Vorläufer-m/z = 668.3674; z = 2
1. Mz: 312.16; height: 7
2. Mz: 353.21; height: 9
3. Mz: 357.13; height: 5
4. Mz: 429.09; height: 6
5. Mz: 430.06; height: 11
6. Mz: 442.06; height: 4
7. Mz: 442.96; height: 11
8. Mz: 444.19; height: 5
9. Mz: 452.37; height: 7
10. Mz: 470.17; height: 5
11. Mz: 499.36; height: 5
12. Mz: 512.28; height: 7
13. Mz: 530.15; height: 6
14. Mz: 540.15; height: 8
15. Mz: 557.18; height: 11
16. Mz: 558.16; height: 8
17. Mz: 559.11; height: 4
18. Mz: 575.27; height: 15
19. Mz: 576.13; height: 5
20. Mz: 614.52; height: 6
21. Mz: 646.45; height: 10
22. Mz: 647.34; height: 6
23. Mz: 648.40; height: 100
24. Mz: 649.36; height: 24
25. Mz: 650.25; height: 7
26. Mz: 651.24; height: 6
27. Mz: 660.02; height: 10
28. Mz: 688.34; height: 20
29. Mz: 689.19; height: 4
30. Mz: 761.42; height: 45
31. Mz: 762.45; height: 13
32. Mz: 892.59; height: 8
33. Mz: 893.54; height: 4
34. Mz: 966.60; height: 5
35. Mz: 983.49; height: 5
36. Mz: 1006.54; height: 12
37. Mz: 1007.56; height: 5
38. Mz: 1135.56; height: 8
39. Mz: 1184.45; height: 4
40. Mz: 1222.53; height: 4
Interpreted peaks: 353.21 (y3 +AEK(+6)); 452.37 (y4 +V); 648.40 (y6 +PV); 761.42 (y7 +I); 892.59 (y8 +M); 1006.54 (y9 +N); 1135.56 (y10 +E); 1222.53 (y11 +S); 444.19 (b4); 575.27 (b5 +M); 688.34 (b6 +I); 983.49 (b9 +PVV); 312.16 (b3-H2O); 557.18 (b5-H2O); 966.60 (b9-NH3); 576.13 (b5 M+1); 649.36 (y6 M+1); 689.19 (b6 M+1); 762.45 (y7 M+1); 893.54 (y8 M+1); 1007.56 (y9 M+1)
Match: ISENMIPVVAEK(+6) 99%
Modifications: a heavy SILAC label on K12
Chemical formula: C52[13C]6H100N14O19S
Calculated mass: 1334.7211 Da
Mass error: -0.7 ppm
Share of listed intensity explained: 71%
Bonds covered: 8 of 11
Protein: Carboxylesterase 1D (Ces1d, Q8VCT4)
Location: 389-400
Organism: Mus musculus
Stretches of unproven order: P7-V8, A10-K12

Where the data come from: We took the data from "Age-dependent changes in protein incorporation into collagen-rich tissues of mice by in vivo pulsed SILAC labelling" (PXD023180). Origin (species): Mus musculus. Experimental condition: treatment: pulsed SILAC heavy lysine diet. Proteolysis: trypsin. Ions fragmented via CID. Low-resolution MS/MS; allow 0.5 m/z on fragment masses.